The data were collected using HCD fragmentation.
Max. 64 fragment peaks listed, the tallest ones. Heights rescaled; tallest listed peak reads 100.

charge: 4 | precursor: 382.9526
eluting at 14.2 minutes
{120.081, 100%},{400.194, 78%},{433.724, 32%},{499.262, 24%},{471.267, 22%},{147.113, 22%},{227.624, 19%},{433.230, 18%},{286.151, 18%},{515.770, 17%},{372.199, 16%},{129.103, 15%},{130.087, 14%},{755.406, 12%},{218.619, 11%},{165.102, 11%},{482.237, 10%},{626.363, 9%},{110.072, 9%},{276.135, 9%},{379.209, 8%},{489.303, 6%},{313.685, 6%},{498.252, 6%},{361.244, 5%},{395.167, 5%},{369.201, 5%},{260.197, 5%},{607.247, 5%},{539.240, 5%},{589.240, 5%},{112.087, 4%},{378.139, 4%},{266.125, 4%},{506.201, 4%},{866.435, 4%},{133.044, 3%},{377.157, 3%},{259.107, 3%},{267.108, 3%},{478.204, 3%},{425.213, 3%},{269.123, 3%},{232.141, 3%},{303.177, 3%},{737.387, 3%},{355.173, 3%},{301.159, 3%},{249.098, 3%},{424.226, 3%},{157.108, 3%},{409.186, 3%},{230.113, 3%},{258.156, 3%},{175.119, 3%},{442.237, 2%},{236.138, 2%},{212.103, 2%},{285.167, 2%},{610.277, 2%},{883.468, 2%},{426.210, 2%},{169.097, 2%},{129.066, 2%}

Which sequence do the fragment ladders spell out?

Since the precursor at m/z 382.9526 has charge 4+, its neutral mass is 1527.781 Da.

y ladder, starting at 19.018 for water plus a proton, read from the C-terminus:
y1 147.113: +128.095 = K
y2 260.197: +113.084 = L/I
y3 361.244: +101.047 = T
y4 489.303: +128.059 = Q
y5 626.363: +137.060 = H
y6 755.406: +129.043 = E
y7 883.468: +128.062 = Q
From the final y ion to the whole peptide (MH+): 645.32 = residues not identified by this step

Beginning at a proton (1.007), read the b ions from the N-terminus:
b2 286.151: +285.144 = a gap that may be E + R, or V + W (this step gives no order)
b3 400.194: +114.043 = N
b4 499.262: +99.068 = V

Across the two ladders, b 499.262 to the complement of y 883.468: 147.07 = F

Result: [285.144 Da]NVFQEHQTLK, incomplete where a mass is shown. Any L could be I.

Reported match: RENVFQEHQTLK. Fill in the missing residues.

- RE: calculated 285.144, observed 285.144
Its calculated mass is 1527.779 Da, and the precursor gives 1527.781.

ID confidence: very high, 99%
Peak identities: imm(H) 110.072, imm(R-NH3) 112.087, imm(F) 120.081, y1-H2O 129.103, y1-NH3 130.087, y1 147.113, int(QT-H2O) 212.103, int(QT) 230.113, int(EH-H2O) 249.098, a2 258.156, y2 260.197, int(HQ) 266.125, int(EH) 267.108, b2-NH3 269.123, int(FQ) 276.135, b2 286.151, y5 2+ 313.685, y3 361.244, y6-H2O 2+ 369.201, a3 372.199, int(QEH-H2O) 377.157, int(QEH) 395.167, b3 400.194, y7-H2O 2+ 433.230, y7-NH3 2+ 433.724, y7 2+ 442.237, a4 471.267, b4-NH3 482.237, y4 489.303, b4 499.262, y8 2+ 515.770, y5 626.363, y6-H2O 737.387, y6 755.406, y7-NH3 866.435, y7 883.468